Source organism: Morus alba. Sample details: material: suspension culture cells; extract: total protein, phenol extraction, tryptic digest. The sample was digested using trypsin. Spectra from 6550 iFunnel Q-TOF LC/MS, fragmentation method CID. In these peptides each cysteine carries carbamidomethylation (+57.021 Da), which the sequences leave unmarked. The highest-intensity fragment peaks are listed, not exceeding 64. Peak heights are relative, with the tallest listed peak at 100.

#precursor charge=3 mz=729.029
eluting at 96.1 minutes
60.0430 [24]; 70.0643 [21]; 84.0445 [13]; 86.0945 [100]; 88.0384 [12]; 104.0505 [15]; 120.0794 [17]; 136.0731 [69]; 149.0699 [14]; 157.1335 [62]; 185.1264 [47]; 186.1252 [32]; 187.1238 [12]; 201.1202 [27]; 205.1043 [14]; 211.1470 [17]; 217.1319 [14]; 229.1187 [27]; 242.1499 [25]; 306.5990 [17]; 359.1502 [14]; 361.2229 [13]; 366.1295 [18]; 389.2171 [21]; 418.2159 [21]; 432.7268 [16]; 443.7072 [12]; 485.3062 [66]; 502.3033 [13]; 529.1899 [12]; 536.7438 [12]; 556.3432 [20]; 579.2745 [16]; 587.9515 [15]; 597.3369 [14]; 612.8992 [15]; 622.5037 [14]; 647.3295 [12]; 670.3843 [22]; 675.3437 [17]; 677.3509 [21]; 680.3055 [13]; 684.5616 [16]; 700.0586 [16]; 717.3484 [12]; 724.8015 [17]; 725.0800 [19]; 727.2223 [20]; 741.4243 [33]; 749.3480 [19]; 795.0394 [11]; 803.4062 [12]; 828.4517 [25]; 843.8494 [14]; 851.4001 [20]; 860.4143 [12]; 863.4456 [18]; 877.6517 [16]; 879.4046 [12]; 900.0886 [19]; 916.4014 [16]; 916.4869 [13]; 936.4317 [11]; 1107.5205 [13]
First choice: AIGFIDMMIDYSSANAPLQK, probability 99%
Calculated monoisotopic mass: 2184.0595 Da | Share of listed intensity explained: 51% | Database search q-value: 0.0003 | Protein match: Enoyl-[acyl-carrier-protein] reductase [NADH] (L484_018015, W9RIH0)
Matched peaks: 60.04 imm. S; 70.06 imm. P; 84.04 imm. Q-NH3; 86.09 imm. L/I; 88.04 imm. D; 104.05 imm. M; 120.08 imm. F; 136.07 imm. Y; 157.13 a2; 185.13 b2; 229.12 internal ID; 242.15 b3; 361.22 a4; 366.13 internal DYS; 389.22 b4; 485.31 y4; 502.30 b5; 556.34 y5; 670.38 y6; 741.42 y7; 828.45 y8; 879.40 b8; 1107.52 b10